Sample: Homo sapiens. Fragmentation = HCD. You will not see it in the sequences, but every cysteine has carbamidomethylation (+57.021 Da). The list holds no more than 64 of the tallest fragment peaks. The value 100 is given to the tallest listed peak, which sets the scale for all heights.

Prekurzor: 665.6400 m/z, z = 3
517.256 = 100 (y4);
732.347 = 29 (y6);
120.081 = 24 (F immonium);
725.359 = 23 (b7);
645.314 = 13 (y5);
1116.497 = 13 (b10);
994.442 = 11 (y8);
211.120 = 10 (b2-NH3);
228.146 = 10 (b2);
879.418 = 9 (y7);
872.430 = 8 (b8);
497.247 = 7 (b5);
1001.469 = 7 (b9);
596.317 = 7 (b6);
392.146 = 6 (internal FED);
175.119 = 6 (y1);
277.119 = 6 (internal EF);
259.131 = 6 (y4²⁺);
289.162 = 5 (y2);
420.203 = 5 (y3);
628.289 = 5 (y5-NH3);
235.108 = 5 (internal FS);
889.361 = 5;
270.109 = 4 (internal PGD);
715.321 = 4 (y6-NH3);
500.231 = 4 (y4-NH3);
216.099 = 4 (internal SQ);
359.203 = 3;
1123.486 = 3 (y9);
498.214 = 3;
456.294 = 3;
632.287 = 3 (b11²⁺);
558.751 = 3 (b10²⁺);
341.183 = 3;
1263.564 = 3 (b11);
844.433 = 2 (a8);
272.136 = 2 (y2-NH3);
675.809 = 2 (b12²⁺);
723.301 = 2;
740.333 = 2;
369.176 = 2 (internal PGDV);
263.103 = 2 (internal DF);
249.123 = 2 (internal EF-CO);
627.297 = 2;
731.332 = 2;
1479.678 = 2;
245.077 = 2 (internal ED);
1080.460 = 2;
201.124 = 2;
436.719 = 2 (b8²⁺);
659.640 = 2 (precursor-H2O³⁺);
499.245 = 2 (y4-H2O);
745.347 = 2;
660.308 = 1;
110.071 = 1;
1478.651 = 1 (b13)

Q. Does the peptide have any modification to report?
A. No.

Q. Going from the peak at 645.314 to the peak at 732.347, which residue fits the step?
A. Difference 87.033, in line with serine (S) (residue mass 87.032).

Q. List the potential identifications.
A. ARPGDVEFEDFSQPMNR (prob. 99%)

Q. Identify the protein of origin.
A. Cdc42-interacting protein 4 (TRIP10, Q15642), residues 277 to 293.

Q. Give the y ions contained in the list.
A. y1, y2, y3, y4, y5, y6, y7, y8 and y9.

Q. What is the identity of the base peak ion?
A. m/z 517.256, ion y4, the last 4 residues (PMNR), charge 1+.

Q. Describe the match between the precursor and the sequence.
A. Computed m/z 665.6390, giving +1.5 ppm error.